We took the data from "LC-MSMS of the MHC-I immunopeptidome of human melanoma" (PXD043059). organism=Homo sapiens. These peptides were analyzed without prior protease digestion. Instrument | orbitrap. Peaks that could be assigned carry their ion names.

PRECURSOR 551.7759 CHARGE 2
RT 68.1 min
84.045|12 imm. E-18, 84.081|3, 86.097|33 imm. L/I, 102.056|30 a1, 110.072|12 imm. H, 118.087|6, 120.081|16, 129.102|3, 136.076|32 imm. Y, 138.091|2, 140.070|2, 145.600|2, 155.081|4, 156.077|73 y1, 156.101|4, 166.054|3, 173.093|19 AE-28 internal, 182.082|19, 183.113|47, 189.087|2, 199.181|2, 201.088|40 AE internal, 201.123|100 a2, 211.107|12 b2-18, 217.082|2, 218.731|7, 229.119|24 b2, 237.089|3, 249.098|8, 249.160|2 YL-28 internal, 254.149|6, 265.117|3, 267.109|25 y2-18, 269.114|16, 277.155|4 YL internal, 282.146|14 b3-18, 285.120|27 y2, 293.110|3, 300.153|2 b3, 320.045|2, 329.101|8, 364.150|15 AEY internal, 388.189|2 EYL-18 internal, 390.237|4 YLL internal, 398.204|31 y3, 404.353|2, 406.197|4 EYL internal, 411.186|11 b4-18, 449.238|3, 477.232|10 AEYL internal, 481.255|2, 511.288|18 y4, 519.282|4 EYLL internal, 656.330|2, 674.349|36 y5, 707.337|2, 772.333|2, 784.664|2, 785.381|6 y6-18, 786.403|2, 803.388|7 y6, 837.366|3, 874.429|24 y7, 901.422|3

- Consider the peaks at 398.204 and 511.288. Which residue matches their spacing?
  A gap of 113.084 fits leucine or isoleucine (L/I), residue mass 113.084.

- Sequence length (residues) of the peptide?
  9 residues long.

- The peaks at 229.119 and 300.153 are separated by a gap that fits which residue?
  gap=71.034; residue=alanine (A); residue mass=71.037

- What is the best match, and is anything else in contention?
  EVAEYLLEH (very strong)

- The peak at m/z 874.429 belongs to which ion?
  m/z 874.429 is identified as y7, representing the last 7 residues (AEYLLEH), charge 1+.

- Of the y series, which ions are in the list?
  y1, y2, y3, y4, y5, y6 and y7.

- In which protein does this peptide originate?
  Poly [ADP-ribose] polymerase tankyrase-1 (TNKS, O95271), residues 851 to 859.